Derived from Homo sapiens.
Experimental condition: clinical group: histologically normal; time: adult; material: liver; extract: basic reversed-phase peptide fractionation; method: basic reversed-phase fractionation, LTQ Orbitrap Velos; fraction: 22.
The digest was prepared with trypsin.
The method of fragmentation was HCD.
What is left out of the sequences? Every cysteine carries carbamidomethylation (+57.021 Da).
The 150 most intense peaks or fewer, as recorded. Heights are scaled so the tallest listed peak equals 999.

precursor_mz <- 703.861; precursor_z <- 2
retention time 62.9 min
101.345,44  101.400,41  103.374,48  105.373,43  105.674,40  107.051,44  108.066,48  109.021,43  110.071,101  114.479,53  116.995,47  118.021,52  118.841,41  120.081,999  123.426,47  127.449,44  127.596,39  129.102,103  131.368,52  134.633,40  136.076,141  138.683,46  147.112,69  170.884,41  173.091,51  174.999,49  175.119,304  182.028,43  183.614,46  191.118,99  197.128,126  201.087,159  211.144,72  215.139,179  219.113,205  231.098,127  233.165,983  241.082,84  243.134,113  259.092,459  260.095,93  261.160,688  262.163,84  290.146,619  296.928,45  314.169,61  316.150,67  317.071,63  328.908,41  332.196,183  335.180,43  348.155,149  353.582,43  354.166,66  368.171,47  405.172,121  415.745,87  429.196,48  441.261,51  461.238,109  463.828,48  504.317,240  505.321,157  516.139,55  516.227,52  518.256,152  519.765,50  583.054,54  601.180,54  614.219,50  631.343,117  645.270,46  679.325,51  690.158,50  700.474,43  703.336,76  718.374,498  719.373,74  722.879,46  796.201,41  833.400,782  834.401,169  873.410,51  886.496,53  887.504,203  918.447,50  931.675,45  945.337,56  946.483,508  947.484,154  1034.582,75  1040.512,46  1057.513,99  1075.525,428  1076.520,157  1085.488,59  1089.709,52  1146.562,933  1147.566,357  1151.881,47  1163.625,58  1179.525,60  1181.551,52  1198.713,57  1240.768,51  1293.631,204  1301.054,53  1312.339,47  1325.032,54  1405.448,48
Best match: IFAQ[Deamidated]LDSIIDDR
Probability: 0.99
Modifications: deamidation on Q4
Explained intensity: 66%
Cleavages seen: 11 of 11
Source protein: Lambda-crystallin homolog (CRYL1, Q9Y2S2)
Order not fixed by the main ion series: none
Annotated peaks: 120.081 -> F immonium | 173.091 -> int(AQ[Deamidated]-CO) | 175.119 -> y1 | 191.118 -> int(FA-CO) | 201.087 -> int(AQ[Deamidated]) | 215.139 -> int(Q[Deamidated]L-CO) | 219.113 -> int(FA) | 233.165 -> a2 | 243.134 -> int(Q[Deamidated]L) | 261.160 -> b2 | 262.163 -> b2 13C | 290.146 -> y2 | 314.169 -> int(AQ[Deamidated]L) | 316.150 -> int(LDS) | 332.196 -> b3 | 348.155 -> int(FAQ[Deamidated]) | 405.172 -> y3 | 429.196 -> int(AQ[Deamidated]LD) | 461.238 -> b4 | 518.256 -> y4 | 631.343 -> y5 | 718.374 -> y6 | 719.373 -> y6 13C | 833.400 -> y7 | 834.401 -> y7 13C | 946.483 -> y8 | 947.484 -> y8 13C | 1057.513 -> y9-H2O | 1075.525 -> y9 | 1076.520 -> y9 13C | 1146.562 -> y10 | 1147.566 -> y10 13C | 1293.631 -> y11